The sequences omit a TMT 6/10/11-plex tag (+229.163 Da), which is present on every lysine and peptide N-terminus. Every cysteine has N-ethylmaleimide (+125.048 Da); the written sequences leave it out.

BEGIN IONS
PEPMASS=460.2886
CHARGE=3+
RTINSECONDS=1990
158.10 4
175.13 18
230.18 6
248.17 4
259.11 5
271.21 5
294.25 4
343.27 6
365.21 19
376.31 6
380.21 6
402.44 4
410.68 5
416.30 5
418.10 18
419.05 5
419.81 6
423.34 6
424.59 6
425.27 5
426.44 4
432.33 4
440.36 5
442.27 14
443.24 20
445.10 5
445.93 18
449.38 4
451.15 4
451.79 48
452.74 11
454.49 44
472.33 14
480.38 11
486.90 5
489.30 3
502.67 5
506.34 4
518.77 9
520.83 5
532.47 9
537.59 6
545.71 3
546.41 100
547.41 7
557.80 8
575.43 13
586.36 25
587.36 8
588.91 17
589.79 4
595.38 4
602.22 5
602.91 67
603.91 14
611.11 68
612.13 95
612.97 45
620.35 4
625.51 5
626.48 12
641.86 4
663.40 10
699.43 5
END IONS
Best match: IEDKFLR
Match probability: 50%
Next best: LEDKFLR 50%
Ion assignments under the best match: y1 175.13 | b1 343.27 | b2 472.33 | y6 2+ 518.77 | b5 2+ 546.41 | b6 2+ 602.91

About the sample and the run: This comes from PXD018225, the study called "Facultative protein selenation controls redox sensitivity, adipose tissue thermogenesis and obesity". The sample material stems from Mus musculus. Proteins were cut into peptides with trypsin. Spectra were recorded on LTQ Orbitrap Velos using CID fragmentation. Expect fragment mass errors of up to 0.5 m/z.